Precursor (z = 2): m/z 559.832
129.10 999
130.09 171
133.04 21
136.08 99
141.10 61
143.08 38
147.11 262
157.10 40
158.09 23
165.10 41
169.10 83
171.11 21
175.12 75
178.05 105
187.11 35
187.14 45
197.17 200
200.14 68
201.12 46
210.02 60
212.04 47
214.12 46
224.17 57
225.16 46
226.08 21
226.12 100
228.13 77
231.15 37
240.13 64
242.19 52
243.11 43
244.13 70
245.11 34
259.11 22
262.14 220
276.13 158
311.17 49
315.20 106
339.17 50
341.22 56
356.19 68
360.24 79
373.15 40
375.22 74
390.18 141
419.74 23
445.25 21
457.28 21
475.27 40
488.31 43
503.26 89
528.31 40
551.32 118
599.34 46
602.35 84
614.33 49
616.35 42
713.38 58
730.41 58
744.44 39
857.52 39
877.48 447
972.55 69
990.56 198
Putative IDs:
1) KIFQNLLDK | firm
PTMs: none
Theoretical neutral mass: 1117.6495 Da
Share of listed intensity explained: 61%
Bond coverage: 8 of 8
Neutral mass: 1117.649 Da
Peak identities:
- 129.10: y(1)-H2O
- 877.48: y(7)
- 147.11: y(1)
- 262.14: y(2)
- 990.56: y(8)
- 130.09: y(1)-NH3
- 390.18: int. FQN
- 551.32: precursor-NH3²⁺
- 503.26: int. IFQN
- 602.35: y(5)
- 375.22: y(3)
- 244.13: y(2)-H2O
- 972.55: b(8)
- 356.19: int. QNL
- 730.41: y(6)
- 713.38: y(6)-NH3
- 224.17: b(2)-H2O
- 341.22: int. NLL
- 242.19: b(2)
- 614.33: b(5)-NH3
- 225.16: b(2)-NH3
- 488.31: y(4)
- 744.44: b(6)
- 857.52: b(7)
- 245.11: y(2)-NH3

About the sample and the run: The sample was taken from Dictyostelium discoideum. Recorded for this sample: strain: AX3; genotype: wild type; treatment: immunoprecipitation with anti-O-Ser-fucose antibody; extract: anti-FOS immunoprecipitate. Proteolysis: trypsin. How were the spectra acquired? On Q Exactive Plus, using HCD.